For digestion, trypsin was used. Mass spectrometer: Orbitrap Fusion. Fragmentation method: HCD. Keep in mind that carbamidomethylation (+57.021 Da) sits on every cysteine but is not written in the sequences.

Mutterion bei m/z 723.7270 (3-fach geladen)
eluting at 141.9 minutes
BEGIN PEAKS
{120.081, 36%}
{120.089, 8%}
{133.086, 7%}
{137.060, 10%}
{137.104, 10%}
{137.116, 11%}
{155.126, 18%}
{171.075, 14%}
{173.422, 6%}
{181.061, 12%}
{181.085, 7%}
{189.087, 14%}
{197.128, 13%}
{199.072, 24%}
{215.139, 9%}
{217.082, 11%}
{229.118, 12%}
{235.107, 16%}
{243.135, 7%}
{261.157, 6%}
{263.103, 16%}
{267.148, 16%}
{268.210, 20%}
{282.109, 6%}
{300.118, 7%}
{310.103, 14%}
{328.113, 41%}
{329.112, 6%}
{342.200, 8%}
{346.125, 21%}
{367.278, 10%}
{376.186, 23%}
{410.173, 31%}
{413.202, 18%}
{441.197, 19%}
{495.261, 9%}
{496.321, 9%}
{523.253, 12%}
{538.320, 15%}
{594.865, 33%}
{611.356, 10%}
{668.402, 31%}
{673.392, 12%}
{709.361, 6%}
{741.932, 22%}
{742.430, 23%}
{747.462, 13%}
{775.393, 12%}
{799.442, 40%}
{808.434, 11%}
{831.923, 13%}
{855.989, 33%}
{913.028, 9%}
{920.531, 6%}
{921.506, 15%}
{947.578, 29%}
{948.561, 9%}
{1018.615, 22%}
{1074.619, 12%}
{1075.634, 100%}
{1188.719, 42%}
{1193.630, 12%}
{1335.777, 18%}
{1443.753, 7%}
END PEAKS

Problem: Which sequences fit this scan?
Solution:
1) ESEIIDFFLGASLK[+8.0142]DEVLK[+8.0142] - 99%

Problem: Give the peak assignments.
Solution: 120.081 imm F, 137.116 y1-H2O, 155.126 y1, 189.087 a2, 199.072 b2-H2O, 215.139 int. EI-CO, 217.082 b2, 229.118 int. ID, 235.107 int. DF-CO, 243.135 int. EI, 263.103 int. DF, 268.210 y2, 328.113 b3-H2O, 342.200 int. IID, 346.125 b3, 367.278 y3, 376.186 int. IDF, 410.173 int. DFF, 441.197 b4-H2O, 496.321 y4, 523.253 int. IDFF, 538.320 y10++, 594.865 y11++, 611.356 y5, 668.402 y12++, 741.932 y13++, 742.430 y13++ M+1, 747.462 y6, 799.442 y14++, 855.989 y15++, 947.578 y8, 1018.615 y9, 1075.634 y10, 1188.719 y11, 1335.777 y12